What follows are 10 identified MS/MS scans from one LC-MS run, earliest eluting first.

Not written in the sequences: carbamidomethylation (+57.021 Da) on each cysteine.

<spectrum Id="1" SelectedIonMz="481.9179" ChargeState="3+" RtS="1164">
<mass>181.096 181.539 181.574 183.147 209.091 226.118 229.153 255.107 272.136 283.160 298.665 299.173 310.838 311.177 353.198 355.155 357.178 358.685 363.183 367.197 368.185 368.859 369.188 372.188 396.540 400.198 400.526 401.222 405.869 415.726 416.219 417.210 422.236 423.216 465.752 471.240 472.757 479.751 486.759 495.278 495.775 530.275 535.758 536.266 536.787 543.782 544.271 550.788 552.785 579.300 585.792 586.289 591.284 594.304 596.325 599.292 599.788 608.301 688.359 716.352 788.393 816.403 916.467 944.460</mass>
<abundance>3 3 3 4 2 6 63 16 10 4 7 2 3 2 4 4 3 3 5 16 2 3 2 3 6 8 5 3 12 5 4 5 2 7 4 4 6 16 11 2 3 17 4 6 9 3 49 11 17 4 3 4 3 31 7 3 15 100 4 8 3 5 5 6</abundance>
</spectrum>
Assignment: DRPARHPQEQPL
How sure: 0.99
Precursor error: -4.1 ppm
Cleavages seen: 8 of 11
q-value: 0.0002
Species: Homo sapiens
Interpreted peaks: 608.301 -> b10++, 229.153 -> y2, 544.271 -> b9++, 367.197 -> b6++, 479.751 -> b8++, 255.107 -> b2-NH3, 599.788 -> b10-NH3++, 272.136 -> b2, 716.352 -> b6-NH3, 596.325 -> b5, 298.665 -> b5++, 226.118 -> internal PQ, 415.726 -> b7++, 535.758 -> b9-NH3++, 471.240 -> b8-NH3++, 579.300 -> b5-NH3, 599.292 -> b10-H2O++, 358.685 -> b6-NH3++, 369.188 -> b3

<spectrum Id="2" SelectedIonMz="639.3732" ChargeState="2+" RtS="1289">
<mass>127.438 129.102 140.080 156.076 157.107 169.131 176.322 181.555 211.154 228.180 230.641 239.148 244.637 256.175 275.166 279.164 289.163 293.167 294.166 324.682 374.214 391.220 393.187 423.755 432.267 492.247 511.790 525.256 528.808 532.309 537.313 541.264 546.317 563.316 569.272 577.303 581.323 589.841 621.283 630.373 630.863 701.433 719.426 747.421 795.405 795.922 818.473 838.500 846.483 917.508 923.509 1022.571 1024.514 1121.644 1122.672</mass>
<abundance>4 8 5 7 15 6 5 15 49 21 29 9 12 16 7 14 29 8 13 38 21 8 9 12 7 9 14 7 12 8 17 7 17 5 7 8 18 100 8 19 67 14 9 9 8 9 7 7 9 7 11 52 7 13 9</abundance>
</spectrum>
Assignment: RVPSHAVVARSV
How sure: 0.99
Precursor error: -3.6 ppm
Cleavages seen: 8 of 11
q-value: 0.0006
Species: Homo sapiens
Interpreted peaks: 630.863 -> prec-NH3++, 1022.571 -> y10, 324.682 -> b6++, 374.214 -> b7++, 228.180 -> a2, 630.373 -> prec-H2O++, 537.313 -> b10++, 256.175 -> b2, 511.790 -> y10++, 701.433 -> y7, 1121.644 -> y11, 423.755 -> b8++, 528.808 -> b10-NH3++, 239.148 -> b2-NH3, 393.187 -> internal PSHA, 846.483 -> b8, 747.421 -> b7, 719.426 -> a7, 838.500 -> y8

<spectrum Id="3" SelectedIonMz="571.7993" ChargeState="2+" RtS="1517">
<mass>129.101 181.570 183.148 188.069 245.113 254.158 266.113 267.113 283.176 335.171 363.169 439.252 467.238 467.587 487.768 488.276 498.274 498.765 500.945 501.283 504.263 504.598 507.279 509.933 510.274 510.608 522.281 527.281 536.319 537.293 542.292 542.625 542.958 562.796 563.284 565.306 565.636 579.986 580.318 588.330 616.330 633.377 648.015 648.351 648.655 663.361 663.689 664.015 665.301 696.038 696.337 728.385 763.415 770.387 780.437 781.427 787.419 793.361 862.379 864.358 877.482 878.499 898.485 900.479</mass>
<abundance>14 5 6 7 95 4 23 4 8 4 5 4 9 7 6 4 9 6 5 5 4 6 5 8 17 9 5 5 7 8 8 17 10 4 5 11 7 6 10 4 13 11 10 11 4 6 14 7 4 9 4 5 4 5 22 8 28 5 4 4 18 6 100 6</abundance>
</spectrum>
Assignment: (pyro)-QGPPPRPGKPE
How sure: 0.99
Precursor error: -3.5 ppm
Cleavages seen: 7 of 10
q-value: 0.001
Species: Homo sapiens
Interpreted peaks: 898.485 -> b9, 245.113 -> y2, 266.113 -> b3, 780.437 -> y7, 877.482 -> y8, 616.330 -> b6, 498.274 -> b10++, 283.176 -> internal PGK, 487.768 -> y9++, 527.281 -> y5, 770.387 -> b8, 563.284 -> prec-NH3++, 363.169 -> b4, 507.279 -> y10-H2O++, 696.337 -> b7-NH3, 335.171 -> a4, 439.252 -> y8++, 562.796 -> prec-H2O++, 763.415 -> y7-NH3

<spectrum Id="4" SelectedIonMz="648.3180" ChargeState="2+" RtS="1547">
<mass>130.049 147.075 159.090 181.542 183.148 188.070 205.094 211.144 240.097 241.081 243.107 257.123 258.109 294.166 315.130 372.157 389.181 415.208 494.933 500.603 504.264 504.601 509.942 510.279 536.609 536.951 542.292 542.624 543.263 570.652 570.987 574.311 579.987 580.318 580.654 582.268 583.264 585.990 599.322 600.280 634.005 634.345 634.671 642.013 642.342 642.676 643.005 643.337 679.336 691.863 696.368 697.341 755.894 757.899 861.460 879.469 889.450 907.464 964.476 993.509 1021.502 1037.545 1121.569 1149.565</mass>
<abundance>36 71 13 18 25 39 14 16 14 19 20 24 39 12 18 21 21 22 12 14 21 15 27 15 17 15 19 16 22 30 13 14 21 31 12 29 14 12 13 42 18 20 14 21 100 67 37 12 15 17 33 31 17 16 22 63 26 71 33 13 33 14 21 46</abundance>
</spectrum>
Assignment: EERQGPPLGGQQ
How sure: 0.99
Precursor error: -4.0 ppm
Cleavages seen: 7 of 11
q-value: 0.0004
Species: Homo sapiens
Interpreted peaks: 147.075 -> y1, 907.464 -> b8, 879.469 -> a8, 1149.565 -> b11, 600.280 -> b5, 258.109 -> y2-NH3, 130.049 -> y1-NH3, 964.476 -> b9, 1021.502 -> b10, 696.368 -> y7, 582.268 -> b5-H2O, 889.450 -> b8-H2O, 257.123 -> y2-H2O, 389.181 -> y4, 372.157 -> y4-NH3, 1121.569 -> a11, 243.107 -> internal GGQ, 241.081 -> b2-H2O, 315.130 -> y3-NH3, 679.336 -> y7-NH3, 1037.545 -> y10, 599.322 -> y6, 993.509 -> a10

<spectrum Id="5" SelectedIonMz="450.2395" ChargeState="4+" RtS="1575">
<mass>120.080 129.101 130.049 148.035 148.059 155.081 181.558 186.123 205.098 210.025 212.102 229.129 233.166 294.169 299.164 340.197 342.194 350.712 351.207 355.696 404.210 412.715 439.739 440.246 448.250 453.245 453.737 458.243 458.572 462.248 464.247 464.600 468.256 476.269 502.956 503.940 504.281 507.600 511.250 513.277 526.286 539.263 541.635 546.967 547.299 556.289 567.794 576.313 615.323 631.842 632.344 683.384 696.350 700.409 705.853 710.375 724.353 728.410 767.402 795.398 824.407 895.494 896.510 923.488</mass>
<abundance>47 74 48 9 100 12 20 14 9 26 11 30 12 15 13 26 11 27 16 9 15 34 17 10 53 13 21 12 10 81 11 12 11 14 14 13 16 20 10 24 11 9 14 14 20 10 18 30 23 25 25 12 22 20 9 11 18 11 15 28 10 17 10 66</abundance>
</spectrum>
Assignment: KAGKGMHGGVPGGKQFIE
How sure: 0.99
Precursor error: -3.7 ppm
Cleavages seen: 9 of 17
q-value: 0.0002
Species: Homo sapiens
Interpreted peaks: 148.059 -> y1, 462.248 -> b10++, 923.488 -> b10, 130.049 -> y1-H2O, 120.080 -> b3-H2O++, 412.715 -> b9++, 340.197 -> internal PGGK, 632.344 -> b14++ isotope, 631.842 -> b14++, 513.277 -> b16+++, 615.323 -> internal PGGKQF, 453.737 -> b10-NH3++, 567.794 -> b13++, 895.494 -> a10, 767.402 -> b8, 453.245 -> b10-H2O++, 464.247 -> b15+++, 212.102 -> internal PGG, 468.256 -> internal PGGKQ, 710.375 -> b7, 824.407 -> b9, 556.289 -> b6-NH3, 355.696 -> b7++

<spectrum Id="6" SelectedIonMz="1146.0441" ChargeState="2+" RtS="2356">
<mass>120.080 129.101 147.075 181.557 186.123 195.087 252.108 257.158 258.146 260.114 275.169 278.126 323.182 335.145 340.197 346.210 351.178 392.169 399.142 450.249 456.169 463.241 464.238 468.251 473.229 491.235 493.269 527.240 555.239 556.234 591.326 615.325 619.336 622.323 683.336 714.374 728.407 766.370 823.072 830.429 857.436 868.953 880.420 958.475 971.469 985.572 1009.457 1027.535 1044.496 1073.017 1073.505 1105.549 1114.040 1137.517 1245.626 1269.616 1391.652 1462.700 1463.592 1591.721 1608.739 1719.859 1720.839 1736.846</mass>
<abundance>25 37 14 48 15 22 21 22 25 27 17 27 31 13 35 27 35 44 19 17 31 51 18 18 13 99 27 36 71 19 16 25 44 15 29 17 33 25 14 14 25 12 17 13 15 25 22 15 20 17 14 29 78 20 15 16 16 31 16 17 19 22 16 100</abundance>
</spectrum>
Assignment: GM(ox)HGGVPGGKQFIENGSEFAQK
How sure: 0.98
Precursor error: -2.8 ppm
Cleavages seen: 11 of 21
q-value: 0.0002
Species: Homo sapiens
Interpreted peaks: 1736.846 -> y16, 491.235 -> b6-CH4SO, 555.239 -> b6, 392.169 -> b5-CH4SO, 527.240 -> a6, 340.197 -> internal PGGK, 351.178 -> internal HGGV, 456.169 -> b5, 1105.549 -> b12-CH4SO, 346.210 -> y3, 493.269 -> y4, 278.126 -> b3-CH4SO, 766.370 -> y7, 615.325 -> internal PGGKQF, 258.146 -> y2-NH3, 120.080 -> imm F, 1719.859 -> y16-NH3, 1009.457 -> y9, 252.108 -> internal HGG, 1137.517 -> prec-NH3++, 399.142 -> b4, 275.169 -> y2, 880.420 -> y8, 1269.616 -> y11, 622.323 -> y5, 830.429 -> b10-CH4SO, 335.145 -> b4-CH4SO

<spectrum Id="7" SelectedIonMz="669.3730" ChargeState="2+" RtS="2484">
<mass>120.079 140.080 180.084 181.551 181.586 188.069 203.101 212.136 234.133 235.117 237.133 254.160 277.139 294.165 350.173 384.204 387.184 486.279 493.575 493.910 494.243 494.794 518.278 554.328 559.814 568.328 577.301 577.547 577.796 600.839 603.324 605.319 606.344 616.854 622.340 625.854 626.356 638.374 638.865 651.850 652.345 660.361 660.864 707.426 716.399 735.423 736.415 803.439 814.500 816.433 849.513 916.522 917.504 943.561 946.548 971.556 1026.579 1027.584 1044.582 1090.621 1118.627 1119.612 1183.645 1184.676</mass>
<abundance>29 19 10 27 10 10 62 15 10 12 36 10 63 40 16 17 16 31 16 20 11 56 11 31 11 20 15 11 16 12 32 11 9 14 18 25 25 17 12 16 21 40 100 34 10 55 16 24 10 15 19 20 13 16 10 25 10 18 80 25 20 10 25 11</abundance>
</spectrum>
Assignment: HRQLSLPRFPS
How sure: 0.99
Precursor error: -3.7 ppm
Cleavages seen: 9 of 10
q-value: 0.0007
Species: Homo sapiens
Interpreted peaks: 660.864 -> prec-NH3++, 1044.582 -> y9, 277.139 -> b2-NH3, 203.101 -> y2, 494.794 -> b8++, 735.423 -> b6, 294.165 -> b2, 660.361 -> prec-H2O++, 707.426 -> a6, 603.324 -> y5, 486.279 -> b8-NH3++, 120.079 -> imm F, 1183.645 -> y10-NH3, 971.556 -> b8-NH3, 803.439 -> y7, 1118.627 -> b9-NH3, 916.522 -> y8, 568.328 -> b9++, 622.340 -> b5, 350.173 -> y3, 616.854 -> b10++, 600.839 -> y10++, 605.319 -> b5-NH3, 559.814 -> b9-NH3++, 518.278 -> b4-NH3, 254.160 -> internal PR, 1026.579 -> y9-H2O, 716.399 -> y6

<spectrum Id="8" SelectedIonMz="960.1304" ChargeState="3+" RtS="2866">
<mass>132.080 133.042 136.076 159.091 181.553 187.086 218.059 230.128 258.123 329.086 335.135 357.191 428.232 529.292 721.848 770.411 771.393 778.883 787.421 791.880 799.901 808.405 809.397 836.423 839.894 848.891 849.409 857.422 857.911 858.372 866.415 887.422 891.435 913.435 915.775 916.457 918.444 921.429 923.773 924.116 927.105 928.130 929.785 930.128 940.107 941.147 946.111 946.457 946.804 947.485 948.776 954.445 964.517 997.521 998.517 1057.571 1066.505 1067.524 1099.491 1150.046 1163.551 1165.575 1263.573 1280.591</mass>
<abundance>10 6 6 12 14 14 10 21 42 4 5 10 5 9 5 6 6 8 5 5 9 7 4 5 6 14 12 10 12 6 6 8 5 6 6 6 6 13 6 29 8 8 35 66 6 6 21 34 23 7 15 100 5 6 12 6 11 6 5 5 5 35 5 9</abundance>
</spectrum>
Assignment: AWVAWRNRCQNRDVRQYVQGCGV
How sure: 0.90
Precursor error: -2.9 ppm
Cleavages seen: 10 of 22
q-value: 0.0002
Species: Homo sapiens
Interpreted peaks: 954.445 -> prec-NH3+++, 258.123 -> b2, 1165.575 -> y10, 230.128 -> a2, 848.891 -> b13-NH3++, 159.091 -> imm W, 1066.505 -> y9, 857.422 -> b13++, 357.191 -> b3, 1280.591 -> y11, 799.901 -> b12++, 770.411 -> b6, 136.076 -> imm Y, 839.894 -> y14++, 133.042 -> imm C(cam), 1263.573 -> y11-NH3, 335.135 -> y3, 721.848 -> b11++, 428.232 -> b4

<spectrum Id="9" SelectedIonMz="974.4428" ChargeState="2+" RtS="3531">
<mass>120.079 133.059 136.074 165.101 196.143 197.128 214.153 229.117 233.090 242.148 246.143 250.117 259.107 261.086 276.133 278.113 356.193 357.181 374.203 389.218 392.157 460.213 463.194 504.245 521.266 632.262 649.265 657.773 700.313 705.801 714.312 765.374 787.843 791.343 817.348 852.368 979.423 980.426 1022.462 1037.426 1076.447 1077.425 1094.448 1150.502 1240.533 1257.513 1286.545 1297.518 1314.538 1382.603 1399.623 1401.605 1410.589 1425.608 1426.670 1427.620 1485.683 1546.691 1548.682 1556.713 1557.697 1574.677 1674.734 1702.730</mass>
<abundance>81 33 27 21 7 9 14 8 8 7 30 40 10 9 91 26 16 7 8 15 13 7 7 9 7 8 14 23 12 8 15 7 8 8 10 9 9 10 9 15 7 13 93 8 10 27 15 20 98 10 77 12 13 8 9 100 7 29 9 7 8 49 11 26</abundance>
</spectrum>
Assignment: NYNAGDRSTDYGIFQIN
How sure: 0.99
Precursor error: -2.5 ppm
Cleavages seen: 12 of 16
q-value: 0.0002
Species: Homo sapiens
Interpreted peaks: 1427.620 -> b13, 1314.538 -> b12, 1094.448 -> b10, 276.133 -> internal FQ, 120.079 -> imm F, 1399.623 -> a13, 1574.677 -> b14, 250.117 -> a2, 133.059 -> y1, 246.143 -> y2, 1546.691 -> a14, 136.074 -> imm Y, 1257.513 -> b11, 1702.730 -> b15, 278.113 -> b2, 657.773 -> b12++, 1297.518 -> b12-NH3, 356.193 -> y3-H2O, 389.218 -> internal IFQ, 714.312 -> b13++, 1286.545 -> a12, 649.265 -> b12-NH3++, 214.153 -> internal QI-CO, 392.157 -> b3, 1410.589 -> b13-NH3, 1077.425 -> b10-NH3, 980.426 -> b9 isotope, 979.423 -> b9, 504.245 -> y4-NH3, 261.086 -> b2-NH3, 791.343 -> b7, 229.117 -> y2-NH3, 374.203 -> y3, 705.801 -> b13-NH3++, 787.843 -> b14++, 521.266 -> y4, 357.181 -> y3-NH3, 460.213 -> internal DRST, 1485.683 -> y13, 1556.713 -> y14, 463.194 -> b4, 1076.447 -> b10-H2O, 242.148 -> internal QI

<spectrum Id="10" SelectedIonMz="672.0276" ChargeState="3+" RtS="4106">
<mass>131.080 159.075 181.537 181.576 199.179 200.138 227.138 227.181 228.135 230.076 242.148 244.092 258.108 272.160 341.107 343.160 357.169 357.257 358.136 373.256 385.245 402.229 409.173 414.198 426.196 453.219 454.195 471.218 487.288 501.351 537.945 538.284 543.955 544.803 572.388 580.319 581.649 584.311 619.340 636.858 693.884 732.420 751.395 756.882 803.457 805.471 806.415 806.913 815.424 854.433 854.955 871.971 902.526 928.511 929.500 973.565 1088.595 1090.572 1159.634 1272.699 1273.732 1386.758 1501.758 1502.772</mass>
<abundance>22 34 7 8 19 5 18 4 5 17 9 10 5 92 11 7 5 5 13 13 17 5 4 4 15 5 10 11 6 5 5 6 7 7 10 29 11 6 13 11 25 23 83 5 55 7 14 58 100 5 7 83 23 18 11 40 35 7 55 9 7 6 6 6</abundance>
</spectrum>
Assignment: SALLQDNIADAVACAKRVV
How sure: 0.99
Precursor error: -3.3 ppm
Cleavages seen: 15 of 18
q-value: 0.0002
Species: Homo sapiens
Interpreted peaks: 815.424 -> y15++, 272.160 -> b3, 871.971 -> y16++, 751.395 -> y14++, 806.913 -> y15-NH3++, 1159.634 -> y11, 803.457 -> y7, 973.565 -> y9, 1088.595 -> y10, 159.075 -> b2, 580.319 -> y11++, 693.884 -> y13++, 732.420 -> y6, 902.526 -> y8, 131.080 -> a2, 928.511 -> y17++, 385.245 -> b4, 230.076 -> internal DN, 806.415 -> y15-H2O++, 373.256 -> y3, 358.136 -> internal QDN, 619.340 -> y17+++, 471.218 -> internal LQDN, 636.858 -> y12++, 581.649 -> y16+++, 572.388 -> y5, 244.092 -> internal QD, 1272.699 -> y12, 544.803 -> y10++, 343.160 -> internal DNI, 487.288 -> y9++, 1502.772 -> y14 isotope, 1386.758 -> y13, 1501.758 -> y14, 402.229 -> y7++, 501.351 -> y4, 258.108 -> internal ADA, 228.135 -> internal NI, 200.138 -> internal AK, 414.198 -> internal DNIA

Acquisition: The analysed material came from Homo sapiens. Tear proteins reduced (DTT) and alkylated (IAA), passed through 10 kDa filter; filtrate peptides desalted on Strata-X SPE; nanoLC on Ultimate3000 with Orbitrap Eclipse, HCD-product-dependent ETD/EThcD; Byonic search. Sample details: material: tear fluid; extract: endogenous peptides (10 kDa filtrate). Enzyme field: none; sample not digested. Mass spectrometer: Orbitrap Eclipse. Fragmentation method: HCD.